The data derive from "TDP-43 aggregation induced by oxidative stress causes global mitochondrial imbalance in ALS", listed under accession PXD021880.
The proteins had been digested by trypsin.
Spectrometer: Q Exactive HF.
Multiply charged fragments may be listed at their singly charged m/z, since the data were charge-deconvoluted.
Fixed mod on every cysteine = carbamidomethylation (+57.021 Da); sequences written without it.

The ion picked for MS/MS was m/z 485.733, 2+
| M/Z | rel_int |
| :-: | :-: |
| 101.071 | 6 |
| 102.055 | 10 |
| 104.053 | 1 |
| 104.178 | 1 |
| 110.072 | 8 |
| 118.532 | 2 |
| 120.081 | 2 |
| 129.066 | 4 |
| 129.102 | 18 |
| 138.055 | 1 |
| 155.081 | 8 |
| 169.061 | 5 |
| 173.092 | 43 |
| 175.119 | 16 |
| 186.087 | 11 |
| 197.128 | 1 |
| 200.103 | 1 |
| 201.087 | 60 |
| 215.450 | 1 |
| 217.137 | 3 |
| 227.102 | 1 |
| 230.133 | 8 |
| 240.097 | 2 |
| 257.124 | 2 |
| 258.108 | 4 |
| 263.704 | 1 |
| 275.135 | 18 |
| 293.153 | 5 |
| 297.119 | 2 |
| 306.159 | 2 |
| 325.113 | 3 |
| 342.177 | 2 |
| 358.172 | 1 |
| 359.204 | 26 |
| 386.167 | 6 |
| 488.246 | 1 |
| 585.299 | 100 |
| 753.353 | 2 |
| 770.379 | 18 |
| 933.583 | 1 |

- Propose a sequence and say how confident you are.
  1. AEGQPEPSR (prob. 99%)

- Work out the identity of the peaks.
  y5 = 585.299 | b2 = 201.087 | a2 = 173.092 | y3 = 359.204 | y7 = 770.379 | y1 = 175.119 | int(GQ) = 186.087 | immonium E = 102.055 | b4 = 386.167 | immonium Q = 101.071 | y5^2 = 293.153 | b3 = 258.108 | y3-NH3 = 342.177 | y7-NH3 = 753.353 | b3-H2O = 240.097 | int(PE) = 227.102 | a4 = 358.172 | y4 = 488.246

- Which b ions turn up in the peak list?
  b2, b3 and b4.

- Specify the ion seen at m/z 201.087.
  m/z: 201.087 | Ion: b2 | Description: the first 2 residues (AE), charge 1+